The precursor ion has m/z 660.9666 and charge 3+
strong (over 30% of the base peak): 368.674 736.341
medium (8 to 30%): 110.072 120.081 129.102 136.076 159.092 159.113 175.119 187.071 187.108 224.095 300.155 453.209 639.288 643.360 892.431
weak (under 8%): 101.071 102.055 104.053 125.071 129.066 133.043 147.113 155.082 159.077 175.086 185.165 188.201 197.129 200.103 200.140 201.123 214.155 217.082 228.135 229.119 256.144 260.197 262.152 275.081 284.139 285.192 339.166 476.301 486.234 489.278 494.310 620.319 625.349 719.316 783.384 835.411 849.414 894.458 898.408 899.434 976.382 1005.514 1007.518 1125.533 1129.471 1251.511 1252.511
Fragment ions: 175.119 y1 +R, 453.209 y3 +YD, 639.288 y4 +W, 736.341 y5 +P, 368.674 y5^2+, 835.411 y6 +V, 892.431 y7 +G, 1005.514 y8 +I, 187.071 b2 +GE, 300.155 b3 +L, 486.234 b4 +W, 976.382 b8, 719.316 y5-NH3, 1129.471 b10-NH3, 159.077 a2, 197.129 int(VP), 200.140 int(NI-CO), 217.082 int(DT), 228.135 int(NI), 256.144 int(PW-CO), 275.081 int(C(cam)N), 284.139 int(PW), 102.055 imm. E, 133.043 imm. C(cam), 136.076 imm. Y, 159.092 imm. W
Putative IDs:
  GELWDTC(cam)NIGVPWYDR, 0.99
Modified residues: carbamidomethylation on C7
Matched intensity: 60%
Cleavages seen: 10 of 15
From protein: Glycogen [starch] synthase, muscle (GYS1, P13807)
Protein positions: 131-146
Species: Homo sapiens
Neutral mass: 1979.878 Da
Stretches of unproven order: G1-E2, D5-N8, Y14-D15

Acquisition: Derived from Homo sapiens. Sample details: material: kidney tissue; method: LC-MS/MS, Q Exactive HF. Digestion: trypsin. Fragmented using HCD.